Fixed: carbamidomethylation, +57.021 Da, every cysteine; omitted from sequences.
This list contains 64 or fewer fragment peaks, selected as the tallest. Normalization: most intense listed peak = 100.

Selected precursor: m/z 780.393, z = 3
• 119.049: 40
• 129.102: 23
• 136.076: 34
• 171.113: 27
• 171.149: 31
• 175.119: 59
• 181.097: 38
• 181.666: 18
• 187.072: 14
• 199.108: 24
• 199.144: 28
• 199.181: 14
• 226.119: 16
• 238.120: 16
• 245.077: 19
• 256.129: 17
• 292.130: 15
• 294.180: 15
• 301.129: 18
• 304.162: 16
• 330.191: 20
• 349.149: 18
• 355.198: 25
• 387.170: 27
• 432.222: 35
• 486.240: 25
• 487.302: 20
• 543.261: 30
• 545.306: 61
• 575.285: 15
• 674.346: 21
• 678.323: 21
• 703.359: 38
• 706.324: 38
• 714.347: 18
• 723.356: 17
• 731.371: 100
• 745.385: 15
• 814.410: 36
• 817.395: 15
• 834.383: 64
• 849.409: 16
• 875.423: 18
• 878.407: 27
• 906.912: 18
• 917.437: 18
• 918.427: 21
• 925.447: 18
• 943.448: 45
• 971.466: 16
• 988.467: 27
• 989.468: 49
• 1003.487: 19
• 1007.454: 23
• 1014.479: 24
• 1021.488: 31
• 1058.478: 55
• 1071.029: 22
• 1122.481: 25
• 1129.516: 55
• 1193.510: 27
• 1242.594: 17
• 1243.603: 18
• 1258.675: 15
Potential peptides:
1. VVVTKDETTIVEGAGDTDAIAGR, carrying a sodium ion in place of a proton (+21.982 Da) at an undetermined site [40%]
Measured neutral mass: 2338.157 Da
Ions assigned: y1 at 175.119, y5 at 487.302, y9 at 875.423, y11 at 1003.487, y15++ at 723.356, y17++ at 849.409, y18++ at 906.912, y20++ at 1021.488, y21++ at 1071.029, b2 at 199.144, y15-H2O++ at 714.347, b18-NH3++ at 918.427, a2 at 171.149

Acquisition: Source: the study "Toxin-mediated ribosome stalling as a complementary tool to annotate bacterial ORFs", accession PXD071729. Organism of origin: Mycobacterium tuberculosis H37Rv. The protein sample was treated with trypsin for digestion. Data acquired on Orbitrap Eclipse.